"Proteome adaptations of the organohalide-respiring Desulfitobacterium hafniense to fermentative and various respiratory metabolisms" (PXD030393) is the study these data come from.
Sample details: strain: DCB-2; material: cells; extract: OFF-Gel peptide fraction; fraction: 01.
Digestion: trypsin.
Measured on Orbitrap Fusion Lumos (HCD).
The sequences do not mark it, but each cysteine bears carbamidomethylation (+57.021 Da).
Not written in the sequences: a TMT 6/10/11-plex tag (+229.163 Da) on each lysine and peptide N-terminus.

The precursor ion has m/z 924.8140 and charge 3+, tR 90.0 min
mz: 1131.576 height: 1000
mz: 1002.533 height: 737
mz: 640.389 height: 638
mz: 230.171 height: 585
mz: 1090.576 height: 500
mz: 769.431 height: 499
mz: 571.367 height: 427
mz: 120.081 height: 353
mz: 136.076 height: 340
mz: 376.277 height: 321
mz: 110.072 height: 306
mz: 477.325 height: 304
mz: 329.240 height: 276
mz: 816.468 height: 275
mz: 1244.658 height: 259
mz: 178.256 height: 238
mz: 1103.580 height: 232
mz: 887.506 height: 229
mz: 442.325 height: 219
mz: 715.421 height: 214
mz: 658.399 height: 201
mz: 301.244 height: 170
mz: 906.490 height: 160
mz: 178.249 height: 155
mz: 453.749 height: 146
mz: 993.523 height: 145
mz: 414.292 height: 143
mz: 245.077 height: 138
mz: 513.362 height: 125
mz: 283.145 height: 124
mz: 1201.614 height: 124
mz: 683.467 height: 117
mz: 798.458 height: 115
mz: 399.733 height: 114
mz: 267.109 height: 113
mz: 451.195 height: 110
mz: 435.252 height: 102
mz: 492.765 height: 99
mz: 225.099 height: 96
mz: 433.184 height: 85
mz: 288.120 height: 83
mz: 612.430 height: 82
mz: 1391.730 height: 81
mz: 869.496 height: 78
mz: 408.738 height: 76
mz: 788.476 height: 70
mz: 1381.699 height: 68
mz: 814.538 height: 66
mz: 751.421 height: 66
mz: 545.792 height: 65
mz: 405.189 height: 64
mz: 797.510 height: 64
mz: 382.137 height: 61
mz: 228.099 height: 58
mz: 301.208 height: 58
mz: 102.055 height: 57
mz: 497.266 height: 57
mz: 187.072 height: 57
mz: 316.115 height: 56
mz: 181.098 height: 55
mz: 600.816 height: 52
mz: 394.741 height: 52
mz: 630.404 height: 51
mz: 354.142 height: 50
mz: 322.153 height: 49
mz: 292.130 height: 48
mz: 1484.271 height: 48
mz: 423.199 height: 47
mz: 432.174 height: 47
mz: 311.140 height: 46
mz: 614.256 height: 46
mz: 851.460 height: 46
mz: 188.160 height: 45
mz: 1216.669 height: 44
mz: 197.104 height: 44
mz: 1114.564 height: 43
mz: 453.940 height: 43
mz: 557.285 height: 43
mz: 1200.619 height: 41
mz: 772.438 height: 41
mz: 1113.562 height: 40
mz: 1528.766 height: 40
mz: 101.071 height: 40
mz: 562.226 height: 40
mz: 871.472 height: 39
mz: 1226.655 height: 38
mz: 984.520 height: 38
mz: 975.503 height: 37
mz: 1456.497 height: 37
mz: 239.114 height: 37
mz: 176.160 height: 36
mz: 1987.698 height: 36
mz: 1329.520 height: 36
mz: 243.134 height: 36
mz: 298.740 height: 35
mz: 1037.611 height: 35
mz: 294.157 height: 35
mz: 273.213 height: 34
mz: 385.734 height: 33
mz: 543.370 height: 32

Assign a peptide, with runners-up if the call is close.
  VIESGTADEIFYQPSHEYTK: 99%

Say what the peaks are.
101.071 = immonium Q | 102.055 = immonium E | 110.072 = immonium H | 120.081 = immonium F | 136.076 = immonium Y | 187.072 = int(AD) | 197.104 = int(SH-CO) | 225.099 = int(SH) | 230.171 = tag ion | 239.114 = int(HE-CO) | 243.134 = int(IE) | 245.077 = int(DE) | 267.109 = int(HE) | 283.145 = int(FY-CO) | 288.120 = int(TAD) | 292.130 = int(YQ) | 301.244 = a1 | 311.140 = int(FY) | 316.115 = int(ADE) | 322.153 = int(PSH) | 329.240 = b1 | 354.142 = int(SHE) | 376.277 = y1 | 442.325 = b2 | 451.195 = int(PSHE) | 453.749 = y5^2+ | 477.325 = y2 | 497.266 = y6^2+ | 543.370 = a3 | 545.792 = y7^2+ | 571.367 = b3 | 600.816 = y8-H2O^2+ | 614.256 = int(PSHEY) | 630.404 = a4 | 640.389 = y3 | 658.399 = b4 | 715.421 = b5 | 751.421 = y4-H2O | 769.431 = y4 | 788.476 = a6 | 798.458 = b6-H2O | 816.468 = b6 | 869.496 = b7-H2O | 887.506 = b7 | 906.490 = y5 | 984.520 = b8-H2O | 993.523 = y6 | 1002.533 = b8 | 1090.576 = y7 | 1103.580 = a9 | 1113.562 = b9-H2O | 1114.564 = b9-H2O 13C | 1131.576 = b9 | 1200.619 = y8-H2O | 1201.614 = y8-NH3 | 1216.669 = a10 | 1226.655 = b10-H2O | 1244.658 = b10 | 1381.699 = y9 | 1391.730 = b11 | 1528.766 = y10

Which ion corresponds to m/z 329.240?
m/z 329.240 is due to b1, that is, the first residue (V), charge 1+.